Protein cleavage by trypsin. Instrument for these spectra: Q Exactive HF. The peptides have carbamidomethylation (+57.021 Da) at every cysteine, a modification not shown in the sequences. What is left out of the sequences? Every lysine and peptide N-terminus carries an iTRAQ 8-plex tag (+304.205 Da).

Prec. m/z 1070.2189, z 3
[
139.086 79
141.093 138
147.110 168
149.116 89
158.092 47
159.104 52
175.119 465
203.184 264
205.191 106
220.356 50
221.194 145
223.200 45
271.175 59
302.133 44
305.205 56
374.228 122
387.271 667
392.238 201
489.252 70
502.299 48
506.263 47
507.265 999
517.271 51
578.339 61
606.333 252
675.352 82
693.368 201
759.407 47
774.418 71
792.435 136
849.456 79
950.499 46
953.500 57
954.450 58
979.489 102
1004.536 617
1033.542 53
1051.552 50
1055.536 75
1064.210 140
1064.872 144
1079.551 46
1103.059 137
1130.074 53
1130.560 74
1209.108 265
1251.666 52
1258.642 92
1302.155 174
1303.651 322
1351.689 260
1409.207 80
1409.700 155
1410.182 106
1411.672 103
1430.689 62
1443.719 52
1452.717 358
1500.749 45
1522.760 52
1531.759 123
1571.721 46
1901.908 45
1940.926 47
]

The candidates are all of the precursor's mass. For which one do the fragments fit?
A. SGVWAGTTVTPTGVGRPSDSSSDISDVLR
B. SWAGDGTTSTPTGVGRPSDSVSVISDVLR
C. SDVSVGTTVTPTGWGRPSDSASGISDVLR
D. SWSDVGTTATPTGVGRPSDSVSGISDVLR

Best fit: C
The b and y ion matches total 6 for A, 7 for B, 25 for C and 6 for D.

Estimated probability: 99%
Identified fragments: y(1)-NH3 = 158.092, y(1) = 175.119, y(2)-NH3 = 271.175, internal-DVS = 302.133, y(3) = 387.271, b(1) = 392.238, b(2)-H2O = 489.252, y(4) = 502.299, b(2) = 507.265, a(3) = 578.339, b(3) = 606.333, b(4)-H2O = 675.352, b(4) = 693.368, b(5)-H2O = 774.418, b(5) = 792.435, b(6) = 849.456, b(7) = 950.499, b(16)++ = 953.500, y(19)++ = 979.489, y(10) = 1004.536, b(8)-H2O = 1033.542, b(8) = 1051.552, p-H2O+++ = 1064.210, y(21)++ = 1079.551, b(19)++ = 1103.059, y(22)++ = 1130.074, y(24)++ = 1209.108, b(10) = 1251.666, y(25)++ = 1258.642, y(26)++ = 1302.155, y(13) = 1303.651, y(27)++ = 1351.689, y(28)++ = 1409.207, y(28)++ iso1 = 1409.700, b(26)++ = 1411.672, b(27)-NH3++ = 1452.717, y(19)-NH3 = 1940.926